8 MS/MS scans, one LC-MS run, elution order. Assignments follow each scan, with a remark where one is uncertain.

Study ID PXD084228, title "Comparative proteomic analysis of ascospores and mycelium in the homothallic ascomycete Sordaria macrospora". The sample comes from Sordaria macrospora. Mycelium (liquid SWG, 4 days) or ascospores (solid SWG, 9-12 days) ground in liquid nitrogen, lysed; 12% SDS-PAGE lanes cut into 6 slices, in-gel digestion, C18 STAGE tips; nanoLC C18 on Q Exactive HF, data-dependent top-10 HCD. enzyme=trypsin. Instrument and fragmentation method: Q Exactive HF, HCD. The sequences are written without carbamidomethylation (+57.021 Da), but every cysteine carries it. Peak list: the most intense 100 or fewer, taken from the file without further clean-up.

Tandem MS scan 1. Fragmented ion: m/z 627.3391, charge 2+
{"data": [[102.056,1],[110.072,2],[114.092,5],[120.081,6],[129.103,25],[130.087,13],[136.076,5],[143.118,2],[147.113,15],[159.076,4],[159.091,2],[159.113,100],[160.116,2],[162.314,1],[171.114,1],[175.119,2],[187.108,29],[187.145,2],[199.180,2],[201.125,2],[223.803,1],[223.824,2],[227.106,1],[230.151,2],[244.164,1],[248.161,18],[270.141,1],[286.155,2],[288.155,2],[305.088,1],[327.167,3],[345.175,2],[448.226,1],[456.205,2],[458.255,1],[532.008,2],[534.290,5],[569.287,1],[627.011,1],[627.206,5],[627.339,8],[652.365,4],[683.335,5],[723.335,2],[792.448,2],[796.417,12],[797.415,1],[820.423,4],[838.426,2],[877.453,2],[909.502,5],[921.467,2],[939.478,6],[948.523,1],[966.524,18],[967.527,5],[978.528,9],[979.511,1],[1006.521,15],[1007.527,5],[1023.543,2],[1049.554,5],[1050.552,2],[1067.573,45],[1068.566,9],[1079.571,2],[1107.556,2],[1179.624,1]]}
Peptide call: SVTGLINIGETK and a sodium ion in place of a proton (+21.982 Da), position not fixed by the fragments
Estimated probability: 90%
Also possible: none close
Identified fragments:
129.103	y(1)-H2O
130.087	y(1)-NH3
143.118	int. GL-CO
147.113	y(1)
159.076	int. TG
159.113	a(2)
160.116	a(2) isotope
171.114	int. GL
187.108	b(2)
201.125	int. VT
230.151	y(2)-H2O
248.161	y(2)
288.155	b(3)
327.167	b(4)-H2O
345.175	b(4)
456.205	y(4)
534.290	y(10) 2+
569.287	y(5)
627.339	p 2+
683.335	y(6)
796.417	y(7)
797.415	y(7) isotope
909.502	y(8)
948.523	y(9)-H2O
966.524	y(9)
967.527	y(9) isotope
978.528	a(10)
1006.521	b(10)
1007.527	b(10) isotope
1049.554	y(10)-H2O
1050.552	y(10)-H2O isotope
1067.573	y(10)
1079.571	a(11)
1107.556	b(11)

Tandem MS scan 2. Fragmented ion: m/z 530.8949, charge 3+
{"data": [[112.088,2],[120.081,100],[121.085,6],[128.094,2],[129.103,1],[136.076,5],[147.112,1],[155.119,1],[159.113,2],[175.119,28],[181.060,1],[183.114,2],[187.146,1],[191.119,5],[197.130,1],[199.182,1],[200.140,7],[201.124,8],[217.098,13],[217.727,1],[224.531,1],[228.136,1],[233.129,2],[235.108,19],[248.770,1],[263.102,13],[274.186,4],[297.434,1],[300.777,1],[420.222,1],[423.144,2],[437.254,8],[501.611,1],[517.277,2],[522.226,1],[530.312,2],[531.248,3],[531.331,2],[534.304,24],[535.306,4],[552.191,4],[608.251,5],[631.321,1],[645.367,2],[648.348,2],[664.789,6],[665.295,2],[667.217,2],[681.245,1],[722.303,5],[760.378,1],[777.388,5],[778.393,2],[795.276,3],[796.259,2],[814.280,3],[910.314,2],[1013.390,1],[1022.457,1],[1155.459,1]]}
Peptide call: FDIGDEDENPYVR, carrying a sodium ion in place of a proton (+21.982 Da) at an undetermined site
Estimated probability: 90%
Also possible: none close
Identified fragments:
112.088	imm. R-NH3
120.081	imm. F
121.085	imm. F isotope
136.076	imm. Y
175.119	y(1)
235.108	a(2)
263.102	b(2)
274.186	y(2)
420.222	y(3)-NH3
437.254	y(3)
517.277	y(4)-NH3
522.226	y(8) 2+
534.304	y(4)
535.306	y(4) isotope
608.251	y(10) 2+
631.321	y(5)-NH3
648.348	y(5)
664.789	y(11) 2+
665.295	y(11) 2+ isotope
681.245	b(6)-H2O
722.303	y(12) 2+
777.388	y(6)
778.393	y(6) isotope
814.280	b(7)

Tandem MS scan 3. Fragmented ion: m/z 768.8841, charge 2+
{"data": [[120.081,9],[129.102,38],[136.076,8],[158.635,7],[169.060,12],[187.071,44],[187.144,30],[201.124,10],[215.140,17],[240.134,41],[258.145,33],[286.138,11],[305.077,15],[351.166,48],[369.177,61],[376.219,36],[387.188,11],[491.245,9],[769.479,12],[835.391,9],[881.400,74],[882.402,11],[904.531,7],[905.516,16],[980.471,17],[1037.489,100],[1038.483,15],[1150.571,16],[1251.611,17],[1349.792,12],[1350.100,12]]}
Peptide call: EGVTLGVGAS[Formyl]FDTQK
Estimated probability: 85%
Also possible: none close
Calculated mass: 1535.7468 Da; Bonds covered: 8 of 14; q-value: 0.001
Identified fragments:
120.081	imm. F
129.102	y(1)-H2O
169.060	b(2)-H2O
187.071	b(2)
187.144	int. TL-CO
201.124	int. VT
215.140	int. TL
258.145	a(3)
286.138	b(3)
369.177	b(4)-H2O
376.219	y(3)
387.188	b(4)
491.245	y(4)
881.400	y(8)
882.402	y(8) isotope
980.471	y(9)
1037.489	y(10)
1038.483	y(10) isotope
1150.571	y(11)
1251.611	y(12)

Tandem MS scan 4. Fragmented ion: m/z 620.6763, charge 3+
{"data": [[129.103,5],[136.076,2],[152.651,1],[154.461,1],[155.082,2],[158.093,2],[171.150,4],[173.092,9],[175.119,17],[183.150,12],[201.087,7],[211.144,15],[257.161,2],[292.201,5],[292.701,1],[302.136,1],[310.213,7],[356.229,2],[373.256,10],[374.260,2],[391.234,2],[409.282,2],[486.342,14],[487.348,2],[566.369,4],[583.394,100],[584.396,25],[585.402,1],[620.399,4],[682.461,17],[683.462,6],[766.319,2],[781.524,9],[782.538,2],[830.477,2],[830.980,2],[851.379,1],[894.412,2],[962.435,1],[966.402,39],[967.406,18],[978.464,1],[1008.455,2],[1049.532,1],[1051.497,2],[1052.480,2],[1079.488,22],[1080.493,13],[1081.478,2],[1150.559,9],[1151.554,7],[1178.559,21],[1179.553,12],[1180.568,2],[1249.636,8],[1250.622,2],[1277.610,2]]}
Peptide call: AETLGVEEDIVVPLVVR + a sodium ion in place of a proton (+21.982 Da) (site open)
Estimated probability: 90%
Also possible: none close
Identified fragments:
158.093	y(1)-NH3
173.092	a(2)
175.119	y(1)
183.150	int. PL-CO
201.087	b(2)
211.144	int. PL
257.161	y(2)-NH3
292.201	y(5) 2+
292.701	y(5) 2+ isotope
302.136	b(3)
310.213	int. VPL
356.229	y(3)-NH3
373.256	y(3)
374.260	y(3) isotope
409.282	int. IVVP
486.342	y(4)
487.348	y(4) isotope
566.369	y(5)-NH3
583.394	y(5)
584.396	y(5) isotope
585.402	y(5) 2nd isotope
682.461	y(6)
683.462	y(6) isotope
781.524	y(7)
830.477	y(15) 2+
830.980	y(15) 2+ isotope
851.379	b(8)
966.402	b(9)
967.406	b(9) isotope
1051.497	a(10)
1079.488	b(10)
1080.493	b(10) isotope
1150.559	a(11)
1151.554	a(11) isotope
1178.559	b(11)
1179.553	b(11) isotope

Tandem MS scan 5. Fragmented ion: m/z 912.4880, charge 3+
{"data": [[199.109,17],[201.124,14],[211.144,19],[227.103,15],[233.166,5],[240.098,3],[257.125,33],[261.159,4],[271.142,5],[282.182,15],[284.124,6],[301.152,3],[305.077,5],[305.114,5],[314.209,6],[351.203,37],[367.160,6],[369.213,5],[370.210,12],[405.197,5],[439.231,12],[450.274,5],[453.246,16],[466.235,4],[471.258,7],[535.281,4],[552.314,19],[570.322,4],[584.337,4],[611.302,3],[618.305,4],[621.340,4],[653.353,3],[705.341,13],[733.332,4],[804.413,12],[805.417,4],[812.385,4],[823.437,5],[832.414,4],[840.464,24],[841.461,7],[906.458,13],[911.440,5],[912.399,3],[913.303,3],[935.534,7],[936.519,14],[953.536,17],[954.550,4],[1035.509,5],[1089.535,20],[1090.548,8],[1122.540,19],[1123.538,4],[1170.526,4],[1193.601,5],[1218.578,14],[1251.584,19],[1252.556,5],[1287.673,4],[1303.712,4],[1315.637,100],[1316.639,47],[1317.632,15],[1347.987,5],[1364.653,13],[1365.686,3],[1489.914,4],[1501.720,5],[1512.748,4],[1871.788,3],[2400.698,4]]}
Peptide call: NAALTVGNVLPLASVPEGT[Formyl]VVSNVEEK
Estimated probability: 70%
Also possible: NAALTVGNVLPLASVPEGTVVS[Formyl]NVEEK [10%]
Identified fragments (first sequence):
199.109	int. PE-CO
201.124	int. TV
211.144	int. LP
227.103	int. PE
240.098	b(3)-NH3
257.125	b(3)
271.142	int. VGN
282.182	int. PLA
284.124	int. PEG
301.152	int. VSN
314.209	int. LTV
369.213	int. PLAS
370.210	b(4)
405.197	y(3)
453.246	b(5)-H2O
471.258	b(5)
552.314	b(6)-H2O
570.322	b(6)
611.302	int. PEGT[Formyl]VV
618.305	y(5)
705.341	y(6)
804.413	y(7)
805.417	y(7) isotope
823.437	b(9)-NH3
840.464	b(9)
841.461	b(9) isotope
935.534	b(10)-H2O
936.519	b(10)-NH3
953.536	b(10)
1089.535	y(10)
1218.578	y(11)
1303.712	b(14)-H2O
1315.637	y(12)
1316.639	y(12) isotope
1317.632	y(12) 2nd isotope
1501.720	y(14)

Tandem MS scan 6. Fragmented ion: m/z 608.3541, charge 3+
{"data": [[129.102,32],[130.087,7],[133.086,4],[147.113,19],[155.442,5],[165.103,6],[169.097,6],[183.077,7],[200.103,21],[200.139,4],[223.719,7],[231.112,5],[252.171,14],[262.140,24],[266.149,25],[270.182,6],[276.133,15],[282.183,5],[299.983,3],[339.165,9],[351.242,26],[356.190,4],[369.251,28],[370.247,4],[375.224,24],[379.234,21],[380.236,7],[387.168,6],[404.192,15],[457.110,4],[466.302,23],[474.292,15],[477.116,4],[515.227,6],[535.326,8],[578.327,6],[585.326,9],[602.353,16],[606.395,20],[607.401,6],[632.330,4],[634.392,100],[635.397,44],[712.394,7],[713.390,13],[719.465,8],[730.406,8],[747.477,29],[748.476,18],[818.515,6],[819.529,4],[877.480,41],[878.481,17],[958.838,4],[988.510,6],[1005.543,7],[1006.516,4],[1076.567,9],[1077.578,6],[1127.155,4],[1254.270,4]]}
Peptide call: [Formyl]-LKVPPAIAQFQQVLDK
Estimated probability: 90%
Also possible: none close
Calculated mass: 1822.0353 Da; Bonds covered: 14 of 15; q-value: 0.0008
Identified fragments:
129.102	y(1)-H2O
130.087	y(1)-NH3
147.113	y(1)
169.097	int. PA
200.103	int. AQ
252.171	b(2)-H2O
262.140	y(2)
266.149	int. PPA
270.182	b(2)
276.133	int. QF
282.183	b(5) 2+
351.242	b(3)-H2O
369.251	b(3)
375.224	y(3)
379.234	int. PPAI
380.236	int. PPAI isotope
404.192	int. QFQ
466.302	b(4)
474.292	y(4)
578.327	int. PPAIAQ
585.326	y(5)-NH3
602.353	y(5)
606.395	a(6)
607.401	a(6) isotope
634.392	b(6)
635.397	b(6) isotope
712.394	y(6)-H2O
713.390	y(6)-NH3
730.406	y(6)
747.477	b(7)
748.476	b(7) isotope
818.515	b(8)
877.480	y(7)
878.481	y(7) isotope
988.510	y(8)-NH3
1005.543	y(8)
1076.567	y(9)
1077.578	y(9) isotope

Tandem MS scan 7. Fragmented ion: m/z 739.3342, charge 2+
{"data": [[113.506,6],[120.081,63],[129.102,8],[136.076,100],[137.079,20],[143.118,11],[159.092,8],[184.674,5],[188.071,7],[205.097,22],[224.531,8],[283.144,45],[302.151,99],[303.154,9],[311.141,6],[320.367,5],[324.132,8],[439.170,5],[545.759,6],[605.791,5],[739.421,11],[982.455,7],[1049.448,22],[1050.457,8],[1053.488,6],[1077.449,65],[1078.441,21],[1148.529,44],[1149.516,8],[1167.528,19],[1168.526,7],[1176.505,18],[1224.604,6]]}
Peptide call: FYNATDLTEVPW plus a sodium ion in place of a proton (+21.982 Da), site not determined
Estimated probability: 90%
Also possible: none close
Identified fragments:
120.081	imm. F
136.076	imm. Y
137.079	imm. Y isotope
159.092	imm. W
205.097	y(1)
283.144	a(2)
302.151	y(2)
303.154	y(2) isotope
311.141	b(2)
982.455	y(8)
1053.488	y(9)
1077.449	b(9)
1148.529	a(10)
1149.516	y(10)-H2O
1167.528	y(10)
1168.526	y(10) isotope
1176.505	b(10)

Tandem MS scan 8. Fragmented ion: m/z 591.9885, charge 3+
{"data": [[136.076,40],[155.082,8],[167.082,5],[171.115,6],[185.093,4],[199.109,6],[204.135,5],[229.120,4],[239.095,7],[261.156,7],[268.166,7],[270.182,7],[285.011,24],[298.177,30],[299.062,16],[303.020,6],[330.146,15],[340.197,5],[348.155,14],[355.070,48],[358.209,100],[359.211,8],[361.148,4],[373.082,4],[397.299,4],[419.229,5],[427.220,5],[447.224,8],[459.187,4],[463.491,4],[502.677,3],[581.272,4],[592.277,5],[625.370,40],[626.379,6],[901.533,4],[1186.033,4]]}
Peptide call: [Formyl]-GLVEPSYVYLPGIPGGK
Estimated probability: 40%
Also possible: none close
Identified fragments:
136.076	imm. Y
155.082	int. PG
167.082	int. PS-H2O
171.115	a(2)
185.093	int. PS
199.109	b(2)
204.135	y(2)
229.120	int. VE
261.156	y(3)
268.166	int. LPG
270.182	a(3)
298.177	b(3)
330.146	int. PSY-H2O
340.197	y(4)-H2O
348.155	int. PSY
358.209	y(4)
359.211	y(4) isotope
427.220	b(4)
447.224	int. PSYV
625.370	y(7)
626.379	y(7) isotope